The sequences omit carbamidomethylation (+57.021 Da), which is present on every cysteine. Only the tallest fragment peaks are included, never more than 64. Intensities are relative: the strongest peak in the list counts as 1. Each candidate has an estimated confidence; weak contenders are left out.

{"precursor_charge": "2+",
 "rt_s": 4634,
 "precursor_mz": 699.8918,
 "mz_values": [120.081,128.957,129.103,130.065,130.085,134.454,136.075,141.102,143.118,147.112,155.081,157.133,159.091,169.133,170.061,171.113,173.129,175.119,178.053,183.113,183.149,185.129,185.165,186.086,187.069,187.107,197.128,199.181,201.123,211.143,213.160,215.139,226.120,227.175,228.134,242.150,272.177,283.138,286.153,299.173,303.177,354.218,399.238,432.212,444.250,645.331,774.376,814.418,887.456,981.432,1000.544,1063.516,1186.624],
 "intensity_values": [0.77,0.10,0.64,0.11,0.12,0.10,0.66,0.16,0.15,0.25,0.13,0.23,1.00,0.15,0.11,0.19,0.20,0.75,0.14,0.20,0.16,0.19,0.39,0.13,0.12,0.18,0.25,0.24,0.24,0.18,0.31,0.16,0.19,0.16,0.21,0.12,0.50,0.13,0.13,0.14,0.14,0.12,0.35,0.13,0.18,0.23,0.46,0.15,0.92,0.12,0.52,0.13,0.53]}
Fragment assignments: nothing assigned
Top hit: unidentified
Measured neutral mass: 1397.769 Da

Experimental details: The sample: material: tomb wall material. Proteolytic enzyme: trypsin. Instrument for these spectra: Orbitrap Exploris 480.